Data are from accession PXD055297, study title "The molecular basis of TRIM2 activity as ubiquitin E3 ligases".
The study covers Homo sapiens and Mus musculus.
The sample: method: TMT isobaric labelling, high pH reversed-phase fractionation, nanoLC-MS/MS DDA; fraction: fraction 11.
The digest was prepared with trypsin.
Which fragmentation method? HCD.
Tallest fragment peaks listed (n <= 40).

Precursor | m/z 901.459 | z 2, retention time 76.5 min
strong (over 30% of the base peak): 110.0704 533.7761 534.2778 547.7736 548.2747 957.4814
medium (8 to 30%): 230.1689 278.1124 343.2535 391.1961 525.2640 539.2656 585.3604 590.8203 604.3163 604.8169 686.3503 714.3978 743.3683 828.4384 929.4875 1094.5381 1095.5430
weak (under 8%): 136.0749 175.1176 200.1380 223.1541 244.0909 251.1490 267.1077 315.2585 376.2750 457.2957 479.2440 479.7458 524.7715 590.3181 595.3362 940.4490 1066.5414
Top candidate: (+229.16)-LNQENEHIYNLW
Confidence in the match: 99%
Modifications: a TMT 6/10/11-plex tag on the N-terminus | Formula: C79[13C]4H121N20[15N]O24 | Monoisotopic mass: 1800.8998 Da | Order taken from the database: Y9-W12
Labelled peaks:
ion	m/z
imm. H	110.0704
imm. Y	136.0749
int(HI-CO)	223.1541
tag ion	230.1689
int(EN)	244.0909
int(HI)	251.1490
int(EH)	267.1077
int(YN)	278.1124
a1	315.2585
b1	343.2535
int(IYN)	391.1961
b2	457.2957
b7-NH3^2	539.2656
b7^2	547.7736
b7^2 isotope	548.2747
b3	585.3604
b8^2	604.3163
b4	714.3978
b5	828.4384
a6	929.4875
b6-NH3	940.4490
b6	957.4814
a7	1066.5414
b7	1094.5381
b7 isotope	1095.5430